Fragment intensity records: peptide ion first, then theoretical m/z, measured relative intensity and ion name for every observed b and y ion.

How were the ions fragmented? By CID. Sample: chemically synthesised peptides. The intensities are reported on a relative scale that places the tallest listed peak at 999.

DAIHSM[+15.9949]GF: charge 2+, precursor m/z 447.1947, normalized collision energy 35
166.086 430 = y1
187.071 260 = b2
223.108 669 = y2
300.155 90 = b3
336.145 20 = b6(2+)
354.163 50 = y6(2+)
364.655 150 = b7(2+)
370.143 50 = y3
389.681 80 = y7(2+)
437.214 190 = b4
457.175 110 = y4
524.246 60 = b5
594.234 410 = y5
671.282 999 = b6
707.318 709 = y6
728.303 779 = b7

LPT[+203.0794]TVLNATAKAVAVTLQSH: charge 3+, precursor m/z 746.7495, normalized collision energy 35
242.629 30 = y4(2+)
243.109 130 = y2
342.687 20 = y6(2+)
371.167 140 = y3
378.206 20 = y7(2+)
427.740 60 = y8(2+)
463.259 40 = y9(2+)
484.251 290 = y4
515.271 50 = b3
527.306 120 = y10(2+)
562.825 110 = y11(2+)
585.299 899 = y5
613.349 160 = y12(2+)
616.319 20 = b4
648.867 80 = y13(2+)
657.369 40 = b11(2+)
684.367 699 = y6
692.888 110 = b12(2+)
705.889 380 = y14(2+)
715.387 260 = b5
755.405 999 = y7
762.431 919 = y15(2+)
777.940 30 = b14(2+)
811.965 260 = y16(2+)
827.475 30 = b15(2+)
828.471 20 = b6
854.473 330 = y8
862.489 360 = y17(2+)
925.510 380 = y9
942.514 180 = b7
998.570 40 = b18(2+)
1014.552 839 = y18(2+)
1042.086 30 = b19(2+)
1053.605 70 = y10
1063.079 130 = y19(2+)
1114.599 10 = b9
1124.642 30 = y11
1185.636 30 = b10
1225.690 60 = y12
1296.727 40 = y13
1410.770 30 = y14
1523.854 40 = y15

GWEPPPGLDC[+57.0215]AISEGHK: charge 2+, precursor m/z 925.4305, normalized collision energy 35
557.268 10 = y5
642.306 30 = y12(2+)
690.832 40 = y13(2+)
739.359 999 = y14(2+)
741.389 10 = y7
803.880 30 = y15(2+)
901.420 20 = y8
1016.447 10 = y9
1283.605 20 = y12
1380.625 20 = b13
1477.710 30 = y14

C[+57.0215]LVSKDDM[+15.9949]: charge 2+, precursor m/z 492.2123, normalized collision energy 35
166.053 20 = y1
274.122 390 = b2
281.080 10 = y2
355.655 40 = y6(2+)
373.190 390 = b3
396.107 20 = y3
409.689 10 = b7(2+)
460.222 140 = b4
524.202 60 = y4
588.317 10 = b5
611.234 709 = y5
703.344 30 = b6
710.303 999 = y6
818.371 70 = b7
823.387 20 = y7

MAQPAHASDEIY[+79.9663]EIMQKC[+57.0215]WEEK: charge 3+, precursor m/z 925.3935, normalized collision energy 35
276.155 10 = y2
331.143 50 = b3
405.198 20 = y3
499.233 20 = b5
504.234 10 = y7(2+)
569.755 40 = y8(2+)
576.261 10 = b11(2+)
591.277 50 = y4
626.297 60 = y9(2+)
636.292 40 = b6
690.818 50 = y10(2+)
697.776 40 = b12(2+)
707.329 40 = b7
751.308 160 = y5
762.297 60 = b13(2+)
794.361 20 = b8
812.333 40 = y11(2+)
818.839 30 = b14(2+)
868.875 60 = y12(2+)
879.403 140 = y6
884.360 10 = b15(2+)
909.388 100 = b9
948.389 30 = b16(2+)
990.910 70 = y14(2+)
1007.461 80 = y7
1012.436 20 = b17(2+)
1034.426 130 = y15(2+)
1038.431 30 = b10
1069.944 190 = y16(2+)
1092.452 40 = b18(2+)
1138.502 240 = y8
1151.515 50 = b11
1173.992 300 = y18(2+)
1185.491 30 = b19(2+)
1222.519 999 = y19(2+)
1250.013 30 = b20(2+)
1251.586 70 = y9
1314.534 40 = b21(2+)
1380.629 20 = y10
1394.545 10 = b12
1523.587 30 = b13
1636.671 30 = b14
1767.712 10 = b15
1895.770 20 = b16